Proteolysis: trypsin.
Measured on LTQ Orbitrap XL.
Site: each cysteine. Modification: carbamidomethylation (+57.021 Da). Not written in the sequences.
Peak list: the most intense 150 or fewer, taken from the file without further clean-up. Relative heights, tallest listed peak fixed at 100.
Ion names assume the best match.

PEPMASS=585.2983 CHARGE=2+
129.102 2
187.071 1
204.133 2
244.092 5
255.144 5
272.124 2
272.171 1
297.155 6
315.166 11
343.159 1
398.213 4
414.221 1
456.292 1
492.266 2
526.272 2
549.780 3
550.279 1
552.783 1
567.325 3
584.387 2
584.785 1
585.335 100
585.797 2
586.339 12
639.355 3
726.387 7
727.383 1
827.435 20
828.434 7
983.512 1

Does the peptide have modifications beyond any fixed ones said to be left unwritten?
Yes. Modification entry: deamidation on N2.

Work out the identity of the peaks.
* 204.133 = y2 +GK
* 398.213 = y4 +GH
* 526.272 = y5 +Q
* 639.355 = y6 +I
* 726.387 = y7 +S
* 827.435 = y8 +T
* 414.221 = y8(2+)
* 492.266 = y10(2+) +GV
* 549.780 = y11(2+) +N(deam)
* 187.071 = b2 +AN(deam)
* 244.092 = b3 +G
* 343.159 = b4 +V
* 129.102 = y1-H2O
* 315.166 = a4
* 272.124 = internal N(deam)GV
* 550.279 = y11(2+) M+1
* 828.434 = y8 M+1

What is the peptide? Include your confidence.
1) AN(deam)GVTSIQGHGK: firm, 99%

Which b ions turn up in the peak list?
b2, b3 and b4.

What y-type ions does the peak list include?
y2, y4, y5, y6, y7, y8, y10 and y11.

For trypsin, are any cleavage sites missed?
The peptide contains none.